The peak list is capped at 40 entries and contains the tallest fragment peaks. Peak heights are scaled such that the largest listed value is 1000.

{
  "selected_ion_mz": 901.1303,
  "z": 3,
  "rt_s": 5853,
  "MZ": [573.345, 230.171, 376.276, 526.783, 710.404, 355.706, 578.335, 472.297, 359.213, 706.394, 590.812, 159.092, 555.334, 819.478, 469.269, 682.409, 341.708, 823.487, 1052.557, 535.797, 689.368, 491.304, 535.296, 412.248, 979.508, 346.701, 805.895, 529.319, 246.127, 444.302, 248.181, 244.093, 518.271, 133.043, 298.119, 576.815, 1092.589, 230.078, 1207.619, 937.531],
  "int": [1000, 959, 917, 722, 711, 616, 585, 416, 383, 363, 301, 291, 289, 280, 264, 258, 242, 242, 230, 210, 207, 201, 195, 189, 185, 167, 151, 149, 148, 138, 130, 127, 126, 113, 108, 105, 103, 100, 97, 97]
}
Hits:
  (+229.16)-EITHLNDQWQDLC(+57.02)LQSDK(+229.16) [secure]
PTMs: a TMT 6/10/11-plex tag on the N-terminus, carbamidomethylation on C13 and a TMT 6/10/11-plex tag on K18
Molecular formula: C111[13C]8H187N29[15N]2O38S
Precursor error: +4.0 ppm
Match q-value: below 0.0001
Protein: Nesprin-1 (Syne1, Q6ZWR6)
Residues: 4208-4225
Residues the ladder does not order: W9-Q10
Peak identities: 133.043 is immonium C(cam), 159.092 is immonium W, 230.078 is int ND, 230.171 is cleaved tag, 244.093 is int DQ, 346.701 is b4-18^2, 355.706 is b4^2, 359.213 is b1, 376.276 is y1, 412.248 is b5^2, 444.302 is a2, 469.269 is b6^2, 472.297 is b2, 491.304 is y2, 518.271 is b7-17^2, 526.783 is b7^2, 555.334 is b3-18, 573.345 is b3, 578.335 is y3, 590.812 is b8^2, 682.409 is a4, 689.368 is y4-17, 706.394 is y4, 710.404 is b4, 819.478 is y5, 823.487 is b5, 937.531 is b6, 979.508 is y6, 1052.557 is b7, 1092.589 is y7, 1207.619 is y8

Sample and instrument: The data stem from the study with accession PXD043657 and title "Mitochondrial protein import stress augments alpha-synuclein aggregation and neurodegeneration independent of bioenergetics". In terms of species, the sample is from Mus musculus. Digestion protease: trypsin. The peptides were measured on Orbitrap Fusion Lumos.